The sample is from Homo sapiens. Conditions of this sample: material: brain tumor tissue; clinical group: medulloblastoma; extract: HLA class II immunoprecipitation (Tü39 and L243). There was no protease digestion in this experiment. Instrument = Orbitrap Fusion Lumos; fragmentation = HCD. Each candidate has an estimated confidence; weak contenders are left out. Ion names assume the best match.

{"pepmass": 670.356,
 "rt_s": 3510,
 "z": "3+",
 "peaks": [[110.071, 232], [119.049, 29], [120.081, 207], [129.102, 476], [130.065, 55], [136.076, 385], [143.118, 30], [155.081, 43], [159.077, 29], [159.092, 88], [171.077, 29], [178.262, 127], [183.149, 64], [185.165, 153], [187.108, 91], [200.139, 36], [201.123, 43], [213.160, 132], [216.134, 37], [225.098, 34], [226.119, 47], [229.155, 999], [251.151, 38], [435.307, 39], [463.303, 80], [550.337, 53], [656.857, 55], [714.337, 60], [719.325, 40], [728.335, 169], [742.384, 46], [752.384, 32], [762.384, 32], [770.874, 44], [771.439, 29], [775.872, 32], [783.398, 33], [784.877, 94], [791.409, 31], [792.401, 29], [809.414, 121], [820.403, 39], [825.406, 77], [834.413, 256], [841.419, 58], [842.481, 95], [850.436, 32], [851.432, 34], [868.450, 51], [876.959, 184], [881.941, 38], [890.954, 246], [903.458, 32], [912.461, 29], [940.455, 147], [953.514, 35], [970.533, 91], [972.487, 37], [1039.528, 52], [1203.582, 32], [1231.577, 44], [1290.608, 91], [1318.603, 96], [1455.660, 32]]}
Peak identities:
229.155: y2 +PI
771.439: y7
842.481: y8 +A
970.533: y9 +Q
213.160: b2 +VI
463.303: b4 +LH
550.337: b5 +S
809.414: b8 +GSD
940.455: b9 +M
1039.528: b10 +V
762.384: b14++
834.413: b16++ +SG
890.954: b17++ +I
953.514: y9-NH3
791.409: b8-H2O
825.406: b16-H2O++
881.941: b17-H2O++
185.165: a2
435.307: a4
912.461: a9
225.098: HS internal
251.151: LH internal
110.071: Imm-H
Shortlist:
1. VILHSGSDMVQAERSGIPI (confidence 99%)
Modifications: none | Molecular formula: C86H145N25O28S | Intensity explained: 49% | Bond coverage: 11 of 18 | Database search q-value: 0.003 | Order taken from the database: V1-I2, L3-H4, G6-D8, E13-R14, S15-G16, P18-I19